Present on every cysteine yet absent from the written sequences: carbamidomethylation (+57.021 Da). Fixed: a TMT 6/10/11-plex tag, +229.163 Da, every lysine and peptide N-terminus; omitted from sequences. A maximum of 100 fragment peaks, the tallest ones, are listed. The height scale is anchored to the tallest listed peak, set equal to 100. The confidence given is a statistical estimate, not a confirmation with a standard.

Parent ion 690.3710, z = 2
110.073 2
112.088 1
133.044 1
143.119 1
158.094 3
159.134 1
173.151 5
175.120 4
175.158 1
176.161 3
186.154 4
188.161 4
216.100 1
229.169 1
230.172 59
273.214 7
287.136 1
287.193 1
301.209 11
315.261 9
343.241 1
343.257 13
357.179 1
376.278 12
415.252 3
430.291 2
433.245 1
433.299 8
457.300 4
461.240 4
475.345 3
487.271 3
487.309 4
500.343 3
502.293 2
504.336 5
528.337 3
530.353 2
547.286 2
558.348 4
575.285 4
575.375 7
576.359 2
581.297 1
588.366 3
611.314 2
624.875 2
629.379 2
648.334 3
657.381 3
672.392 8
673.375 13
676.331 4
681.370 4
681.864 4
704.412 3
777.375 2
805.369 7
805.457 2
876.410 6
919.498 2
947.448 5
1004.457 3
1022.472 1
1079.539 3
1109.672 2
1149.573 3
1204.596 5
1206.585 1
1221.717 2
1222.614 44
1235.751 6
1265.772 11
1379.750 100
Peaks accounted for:
  376.278 y1 +K
  433.299 y2 +G
  504.336 y3 +A
  575.375 y4 +A
  704.412 y5 +Q[Deamidated]
  805.457 y6 +T
  919.498 y7 +N
  1079.539 y8 +C
  301.209 b1 +A
  461.240 b2 +C
  575.285 b3 +N
  676.331 b4 +T
  805.369 b5 +Q[Deamidated]
  876.410 b6 +A
  947.448 b7 +A
  1004.457 b8 +G
  487.309 y3-NH3
  558.348 y4-NH3
  273.214 a1
  433.245 a2
  547.286 a3
  648.334 a4
  777.375 a5
  681.370 parent-H2O^2
  681.864 parent-NH3^2
  133.044 imm(C(cam))
  230.172 whole tag
Best match: ACNTQ[Deamidated]AAGK (confidence 99%)
PTMs: deamidation on Q5; Chemical formula: C51[13C]8H100N14[15N]2O19S; Mass error: -0.4 ppm; Share of listed intensity explained: 37%; Bonds covered: 8 of 8; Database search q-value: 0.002; From protein: Hypothetical membrane associated protein (H16_A0382, Q0KEN9); Location: 73-81; Protein's organism: Cupriavidus necator; Precursor neutral mass: 1378.727 Da; Stretches of unproven order: none

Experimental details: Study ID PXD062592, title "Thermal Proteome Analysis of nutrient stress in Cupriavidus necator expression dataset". The sample under study is from Cupriavidus necator H16. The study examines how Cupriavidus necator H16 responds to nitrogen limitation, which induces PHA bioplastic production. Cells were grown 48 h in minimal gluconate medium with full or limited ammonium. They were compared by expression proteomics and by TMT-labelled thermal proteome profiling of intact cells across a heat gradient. Experimental condition: strain: H16; material: cells. Enzyme: trypsin. The experiment used Q Exactive as its mass spectrometer. Multiply charged fragments may be listed at their singly charged m/z, since the data were charge-deconvoluted.